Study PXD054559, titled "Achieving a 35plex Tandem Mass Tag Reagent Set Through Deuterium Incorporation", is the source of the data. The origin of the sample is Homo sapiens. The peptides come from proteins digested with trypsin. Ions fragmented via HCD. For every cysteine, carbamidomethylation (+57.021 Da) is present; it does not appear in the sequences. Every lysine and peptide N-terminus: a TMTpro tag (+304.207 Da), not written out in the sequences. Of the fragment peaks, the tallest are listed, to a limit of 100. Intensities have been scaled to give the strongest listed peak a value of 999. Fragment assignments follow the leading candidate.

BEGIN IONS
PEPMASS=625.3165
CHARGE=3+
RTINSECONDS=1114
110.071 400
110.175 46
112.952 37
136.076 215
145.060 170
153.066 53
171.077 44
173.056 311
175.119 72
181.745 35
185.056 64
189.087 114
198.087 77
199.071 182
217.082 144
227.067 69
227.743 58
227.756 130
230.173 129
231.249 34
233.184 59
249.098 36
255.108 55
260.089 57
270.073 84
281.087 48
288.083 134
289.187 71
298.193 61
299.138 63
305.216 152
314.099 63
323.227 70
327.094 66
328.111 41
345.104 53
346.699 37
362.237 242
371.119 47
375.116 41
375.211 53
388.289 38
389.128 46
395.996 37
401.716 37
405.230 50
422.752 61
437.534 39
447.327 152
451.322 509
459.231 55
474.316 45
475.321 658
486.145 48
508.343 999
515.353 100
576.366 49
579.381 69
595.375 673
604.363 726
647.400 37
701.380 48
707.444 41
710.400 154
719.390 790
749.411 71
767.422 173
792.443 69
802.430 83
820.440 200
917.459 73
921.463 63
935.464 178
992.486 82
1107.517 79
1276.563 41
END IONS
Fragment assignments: 451.322 = y1+ +K; 508.343 = y2+ +G; 595.375 = y3+ +S; 298.193 = y3++; 710.400 = y4+ +D; 767.422 = y5+ +G; 362.237 = b1+ +G; 475.321 = b2+ +L; 604.363 = b3+ +E; 719.390 = b4+ +D; 820.440 = b5+ +T; 935.464 = b6+ +D; 992.486 = b7+ +G; 1107.517 = b8+ +D; 289.187 = y3-H2O++; 346.699 = y4-H2O++; 749.411 = y5-H2O+; 375.211 = y5-H2O++; 921.463 = y7-H2O+; 701.380 = b4-H2O+; 802.430 = b5-H2O+; 917.459 = b6-H2O+; 447.327 = a2+; 576.366 = a3+; 792.443 = a5+; 145.060 = int SG; 173.056 = int DG; 189.087 = int DT-CO; 199.071 = int DT-H2O; 217.082 = int DT; 260.089 = int GDS; 288.083 = int DGD; 345.104 = int DGDG; 375.116 = int DGDS; 305.216 = intact tag
Best hit: GLEDTDGDGDSGK 99%
Modifications: only the fixed ones; Formula: C64[13C]14H126N16[15N]4O32; Theoretical neutral mass: 1872.9198 Da; Matched intensity: 73%; Backbone bonds with an ion: 12 of 12; From protein: ATP-dependent RNA helicase DDX51 (DDX51, Q8N8A6); Measured neutral mass: 1872.928 Da